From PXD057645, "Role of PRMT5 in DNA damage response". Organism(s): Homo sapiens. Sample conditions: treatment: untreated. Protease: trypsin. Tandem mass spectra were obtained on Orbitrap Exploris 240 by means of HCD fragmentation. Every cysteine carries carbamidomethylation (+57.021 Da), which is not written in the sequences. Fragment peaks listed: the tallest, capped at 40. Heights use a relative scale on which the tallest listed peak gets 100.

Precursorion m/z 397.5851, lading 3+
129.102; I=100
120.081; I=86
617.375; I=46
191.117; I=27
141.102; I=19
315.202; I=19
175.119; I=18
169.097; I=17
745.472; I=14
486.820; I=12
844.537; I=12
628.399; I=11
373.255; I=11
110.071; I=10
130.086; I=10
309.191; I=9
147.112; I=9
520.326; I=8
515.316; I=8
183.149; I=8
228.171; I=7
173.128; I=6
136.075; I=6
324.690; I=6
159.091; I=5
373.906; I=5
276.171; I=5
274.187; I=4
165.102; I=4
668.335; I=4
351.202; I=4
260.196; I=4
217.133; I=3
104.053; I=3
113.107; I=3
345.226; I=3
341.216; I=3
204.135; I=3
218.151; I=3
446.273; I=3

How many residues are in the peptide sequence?
It has 10 residues.

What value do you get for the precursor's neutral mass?
1189.733 Da, from (m/z − 1.00728) × 3.

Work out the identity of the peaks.
m/z 175.12: y(1)
m/z 274.19: y(2)
m/z 373.26: y(3)
m/z 520.33: y(4)
m/z 617.38: y(5)
m/z 309.19: y(5)++
m/z 745.47: y(6)
m/z 844.54: y(7)
m/z 486.82: y(8)++
m/z 373.91: y(9)+++
m/z 446.27: b(4)
m/z 165.10: b(3)-H2O++
m/z 191.12: a(2)
m/z 228.17: KV internal
m/z 276.17: FK internal
m/z 120.08: F immonium

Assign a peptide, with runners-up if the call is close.
AFKVKPFVVR, firm, 99%